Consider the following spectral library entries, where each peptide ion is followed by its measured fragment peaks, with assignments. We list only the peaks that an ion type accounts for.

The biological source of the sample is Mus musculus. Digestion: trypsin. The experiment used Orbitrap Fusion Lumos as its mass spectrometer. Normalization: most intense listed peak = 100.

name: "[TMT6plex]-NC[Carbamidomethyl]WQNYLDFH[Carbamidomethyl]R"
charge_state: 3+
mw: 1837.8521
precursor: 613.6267
peaks:
  - [120.081, 26, "Imm-F"]
  - [136.076, 35, "Imm-Y"]
  - [159.092, 44, "Imm-W"]
  - [175.119, 20, "y1"]
  - [230.171, 100, "whole tag"]
  - [344.214, 22, "b1"]
  - [369.200, 5, "y2"]
  - [476.250, 24, "a2"]
  - [504.245, 43, "b2"]
  - [516.269, 24, "y3"]
  - [631.297, 11, "y4"]
  - [662.330, 8, "a3"]
  - [690.325, 12, "b3"]
  - [744.380, 9, "y5"]
  - [818.384, 7, "b4"]
  - [932.426, 8, "b5"]
  - [1021.487, 5, "y7"]
P(correct): 90%

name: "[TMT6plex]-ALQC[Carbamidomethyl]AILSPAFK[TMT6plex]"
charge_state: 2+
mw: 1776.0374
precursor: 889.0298
peaks:
  - [230.171, 100, "whole tag"]
  - [273.213, 8, "a1"]
  - [301.208, 15, "b1"]
  - [376.277, 11, "y1"]
  - [414.292, 8, "b2"]
  - [542.351, 9, "b3"]
  - [674.387, 7, "a4"]
  - [691.436, 15, "y4"]
  - [702.383, 11, "b4"]
  - [773.419, 16, "b5"]
  - [778.468, 8, "y5"]
  - [886.503, 10, "b6"]
P(correct): 99%

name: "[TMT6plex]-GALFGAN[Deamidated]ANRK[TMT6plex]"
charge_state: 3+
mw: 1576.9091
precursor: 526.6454
peaks:
  - [120.081, 18, "Imm-F"]
  - [230.171, 80, "whole tag"]
  - [287.192, 10, "b1"]
  - [315.201, 8, "y3-NH3(2+)"]
  - [330.235, 9, "a2"]
  - [358.230, 26, "b2"]
  - [359.233, 100, "y4(2+)"]
  - [376.277, 30, "y1"]
  - [408.233, 8, "y5-NH3(2+)"]
  - [416.747, 19, "y5(2+)"]
  - [443.319, 12, "a3"]
  - [471.314, 38, "b3"]
  - [590.387, 6, "a4"]
  - [618.383, 20, "b4"]
  - [629.395, 10, "y3-NH3"]
  - [675.404, 30, "b5"]
  - [700.432, 7, "y4-NH3"]
  - [717.459, 10, "y4"]
  - [718.448, 9, "a6"]
  - [746.442, 10, "b6"]
  - [815.460, 6, "y5-NH3"]
  - [861.469, 29, "b7"]
  - [960.545, 6, "y7"]
  - [1107.613, 7, "y8"]
P(correct): 99%

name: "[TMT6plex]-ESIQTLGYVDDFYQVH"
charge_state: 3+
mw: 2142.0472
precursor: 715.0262
peaks:
  - [120.081, 22, "Imm-F"]
  - [136.076, 100, "Imm-Y"]
  - [156.077, 43, "y1"]
  - [230.171, 14, "whole tag"]
  - [255.146, 20, "y2"]
  - [292.130, 14, "int(YQ)"]
  - [330.130, 10, "int(VDD)"]
  - [359.214, 17, "b1"]
  - [366.178, 8, "y3-NH3"]
  - [378.130, 18, "int(DDF)"]
  - [446.246, 45, "b2"]
  - [531.335, 20, "a3"]
  - [559.330, 49, "b3"]
  - [659.393, 8, "a4"]
  - [687.389, 50, "b4"]
  - [760.442, 7, "a5"]
  - [770.426, 29, "b5-H2O"]
  - [788.436, 38, "b5"]
  - [901.520, 8, "b6"]
  - [958.541, 21, "b7"]
P(correct): 99%

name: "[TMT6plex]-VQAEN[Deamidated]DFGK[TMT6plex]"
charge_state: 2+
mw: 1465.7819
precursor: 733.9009
peaks:
  - [120.081, 3, "Imm-F"]
  - [230.171, 100, "whole tag"]
  - [301.244, 17, "a1"]
  - [329.239, 22, "b1"]
  - [376.277, 16, "y1"]
  - [429.302, 4, "a2"]
  - [433.298, 9, "y2"]
  - [457.298, 18, "b2"]
  - [528.335, 8, "b3"]
  - [580.366, 22, "y3"]
  - [629.383, 4, "a4"]
  - [657.378, 8, "b4"]
  - [695.394, 23, "y4"]
  - [772.405, 12, "b5"]
  - [810.420, 9, "y5"]
  - [887.434, 9, "b6"]
  - [939.463, 4, "y6"]
  - [1010.505, 4, "y7"]
P(correct): 99%